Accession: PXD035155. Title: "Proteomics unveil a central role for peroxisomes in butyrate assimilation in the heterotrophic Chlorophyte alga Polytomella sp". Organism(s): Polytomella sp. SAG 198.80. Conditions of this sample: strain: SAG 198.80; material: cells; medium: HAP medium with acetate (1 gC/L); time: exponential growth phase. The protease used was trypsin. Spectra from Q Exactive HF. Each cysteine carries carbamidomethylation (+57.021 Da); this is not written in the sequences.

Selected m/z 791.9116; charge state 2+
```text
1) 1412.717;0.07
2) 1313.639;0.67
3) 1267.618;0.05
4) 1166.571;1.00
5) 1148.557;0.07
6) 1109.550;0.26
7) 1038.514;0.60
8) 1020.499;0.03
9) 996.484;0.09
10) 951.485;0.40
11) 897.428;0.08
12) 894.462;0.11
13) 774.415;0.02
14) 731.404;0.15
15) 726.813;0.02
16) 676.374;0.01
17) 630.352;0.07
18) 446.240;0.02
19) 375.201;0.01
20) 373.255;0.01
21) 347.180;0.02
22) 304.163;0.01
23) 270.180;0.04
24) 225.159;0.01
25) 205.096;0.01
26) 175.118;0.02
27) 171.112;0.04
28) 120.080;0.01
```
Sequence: VAVFGASGYTGAEVVR
Confidence: 99%
Not ruled out: nothing close
Monoisotopic mass: 1581.8151 Da; Matched intensity: 92%; Bonds covered: 11 of 15; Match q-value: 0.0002; Protein: Probable N-acetyl-gamma-glutamyl-phosphate reductase, chloroplastic (PPAR00522_LOCUS6612, A0A7S0URU5); Order not shown by the fragments: V1-A2, G11-E13
Peak assignments: 120.080: imm. F; 171.112: b2; 175.118: y1; 205.096: FG internal; 270.180: b3; 304.163: VFG internal; 373.255: y3; 375.201: AVFG internal; 630.352: y6; 731.404: y7; 894.462: y8; 951.485: y9; 1020.499: y10-H2O; 1038.514: y10; 1109.550: y11; 1148.557: y12-H2O; 1166.571: y12; 1313.639: y13; 1412.717: y14